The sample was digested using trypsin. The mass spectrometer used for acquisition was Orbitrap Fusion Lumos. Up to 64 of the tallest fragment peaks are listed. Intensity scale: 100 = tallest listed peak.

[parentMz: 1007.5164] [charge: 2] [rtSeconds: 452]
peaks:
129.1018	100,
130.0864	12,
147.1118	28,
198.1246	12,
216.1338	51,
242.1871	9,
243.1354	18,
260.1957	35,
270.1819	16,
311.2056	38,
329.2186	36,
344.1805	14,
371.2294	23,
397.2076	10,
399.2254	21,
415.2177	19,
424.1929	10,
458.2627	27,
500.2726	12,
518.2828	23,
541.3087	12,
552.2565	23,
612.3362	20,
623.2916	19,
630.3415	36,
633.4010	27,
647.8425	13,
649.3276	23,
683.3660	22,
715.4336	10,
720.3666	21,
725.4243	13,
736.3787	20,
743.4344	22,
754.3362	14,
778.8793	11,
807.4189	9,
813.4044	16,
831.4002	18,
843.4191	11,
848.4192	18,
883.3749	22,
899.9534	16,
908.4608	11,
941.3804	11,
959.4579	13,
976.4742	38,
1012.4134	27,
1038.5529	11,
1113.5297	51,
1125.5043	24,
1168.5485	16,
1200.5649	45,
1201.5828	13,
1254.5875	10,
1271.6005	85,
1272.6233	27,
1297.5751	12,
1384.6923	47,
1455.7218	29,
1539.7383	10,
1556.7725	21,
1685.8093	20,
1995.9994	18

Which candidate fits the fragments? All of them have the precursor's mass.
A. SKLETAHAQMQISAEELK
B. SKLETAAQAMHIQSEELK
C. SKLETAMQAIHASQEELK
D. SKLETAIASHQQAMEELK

D

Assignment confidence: 99%
Peak assignments: y1-18 = 129.1018, y11 = 1271.6005, y9 = 1113.5297, b2 = 216.1338, y12 = 1384.6923, y10 = 1200.5649, b3-18 = 311.2056, y8 = 976.4742, b6 = 630.3415, b3 = 329.2186, y2 = 260.1957, y13 = 1455.7218, y1 = 147.1118, b4 = 458.2627, y4 = 518.2828, y3-18 = 371.2294, y5 = 649.3276, b7 = 743.4344, b13^2 = 683.3660, y6 = 720.3666, y14 = 1556.7725, b6-18 = 612.3362, y15 = 1685.8093, int LETA = 415.2177, y7 = 848.4192, int LE = 243.1354, y7-17 = 831.4002, b15^2 = 813.4044, y16^2 = 899.9534, int LET = 344.1805, b12^2 = 647.8425, y8-17 = 959.4579, b7-18 = 725.4243, y4-18 = 500.2726, b2-18 = 198.1246, y1-17 = 130.0864, b5-18 = 541.3087, y14^2 = 778.8793, b10 = 1038.5529, y15^2 = 843.4191, a7 = 715.4336, int ASHQ = 424.1929, y14-17 = 1539.7383, y11-17 = 1254.5875, y2-18 = 242.1871